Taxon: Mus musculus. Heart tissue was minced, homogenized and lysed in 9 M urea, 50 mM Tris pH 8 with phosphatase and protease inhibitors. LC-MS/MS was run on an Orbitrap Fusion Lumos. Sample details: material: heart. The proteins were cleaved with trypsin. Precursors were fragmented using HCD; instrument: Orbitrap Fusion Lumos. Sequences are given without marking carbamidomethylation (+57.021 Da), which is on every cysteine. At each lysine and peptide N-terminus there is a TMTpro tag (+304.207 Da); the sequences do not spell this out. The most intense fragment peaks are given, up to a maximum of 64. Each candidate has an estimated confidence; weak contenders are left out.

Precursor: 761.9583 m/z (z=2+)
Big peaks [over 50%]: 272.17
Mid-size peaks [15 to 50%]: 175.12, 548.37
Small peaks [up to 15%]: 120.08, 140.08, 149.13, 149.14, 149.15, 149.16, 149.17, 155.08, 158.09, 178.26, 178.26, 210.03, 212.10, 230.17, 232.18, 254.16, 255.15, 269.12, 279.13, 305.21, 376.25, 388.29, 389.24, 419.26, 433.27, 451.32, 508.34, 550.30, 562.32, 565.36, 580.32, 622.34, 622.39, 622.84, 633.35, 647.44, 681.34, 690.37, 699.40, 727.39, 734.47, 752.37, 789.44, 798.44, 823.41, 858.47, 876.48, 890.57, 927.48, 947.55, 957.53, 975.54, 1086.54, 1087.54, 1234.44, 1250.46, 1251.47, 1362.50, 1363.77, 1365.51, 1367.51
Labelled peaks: 451.32 [y1], 548.37 [y2], 647.44 [y3], 734.47 [y4], 890.57 [y6], 433.27 [b1], 562.32 [b2], 633.35 [b3], 690.37 [b4], 789.44 [b5], 876.48 [b6], 975.54 [b7], 858.47 [b6-H2O], 957.53 [b7-H2O], 947.55 [a7], 305.21 [intact tag]
Best candidate: QEAGVSVPK
Confidence in the match: confident
Could also be: none
Modifications: only the fixed ones
Formula: C55[13C]14H117N13[15N]4O20
Theoretical neutral mass: 1521.9012 Da
Bonds covered: 8 of 8
Protein: Succinate--CoA ligase [ADP-forming] subunit beta, mitochondrial (Sucla2, Q9Z2I9)
Location: 65-73
Termini: one end was not made by the enzyme